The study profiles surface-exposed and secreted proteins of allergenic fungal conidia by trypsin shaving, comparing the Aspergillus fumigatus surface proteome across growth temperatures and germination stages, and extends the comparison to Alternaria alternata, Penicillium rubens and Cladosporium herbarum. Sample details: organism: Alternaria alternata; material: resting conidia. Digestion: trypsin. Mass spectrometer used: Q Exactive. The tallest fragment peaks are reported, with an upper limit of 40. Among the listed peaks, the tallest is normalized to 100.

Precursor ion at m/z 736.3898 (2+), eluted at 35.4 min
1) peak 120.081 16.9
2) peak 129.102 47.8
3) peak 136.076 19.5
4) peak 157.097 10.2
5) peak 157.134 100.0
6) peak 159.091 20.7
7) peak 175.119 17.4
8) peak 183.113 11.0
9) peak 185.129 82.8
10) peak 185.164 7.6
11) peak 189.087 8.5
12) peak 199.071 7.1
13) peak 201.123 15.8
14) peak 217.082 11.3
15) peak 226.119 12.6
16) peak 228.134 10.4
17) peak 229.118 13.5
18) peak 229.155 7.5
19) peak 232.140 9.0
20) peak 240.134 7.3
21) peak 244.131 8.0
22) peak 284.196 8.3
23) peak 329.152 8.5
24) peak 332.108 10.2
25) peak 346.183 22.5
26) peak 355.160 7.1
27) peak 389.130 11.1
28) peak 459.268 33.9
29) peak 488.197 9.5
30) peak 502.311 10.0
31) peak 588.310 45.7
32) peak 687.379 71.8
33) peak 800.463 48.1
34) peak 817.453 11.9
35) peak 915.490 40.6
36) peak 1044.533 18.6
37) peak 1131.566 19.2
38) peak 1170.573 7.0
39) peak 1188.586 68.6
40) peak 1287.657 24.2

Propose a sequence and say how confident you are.
AIVGSEDIVEINGR (firm)

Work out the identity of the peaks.
157.134 -> a2; 185.129 -> b2; 687.379 -> y6; 1188.586 -> y11; 800.463 -> y7; 129.102 -> int(VG-CO); 588.310 -> y5; 915.490 -> y8; 459.268 -> y4; 1287.657 -> y12; 346.183 -> y3; 1131.566 -> y10; 1044.533 -> y9; 175.119 -> y1; 201.123 -> int(DI-CO); 229.118 -> int(DI); 226.119 -> int(VGS-H2O); 217.082 -> int(SE); 389.130 -> int(GSED); 228.134 -> int(IN); 157.097 -> int(VG); 332.108 -> int(SED); 232.140 -> y2; 189.087 -> int(SE-CO); 284.196 -> b3; 244.131 -> int(VGS); 199.071 -> int(SE-H2O); 1170.573 -> y11-H2O

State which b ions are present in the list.
b2 and b3.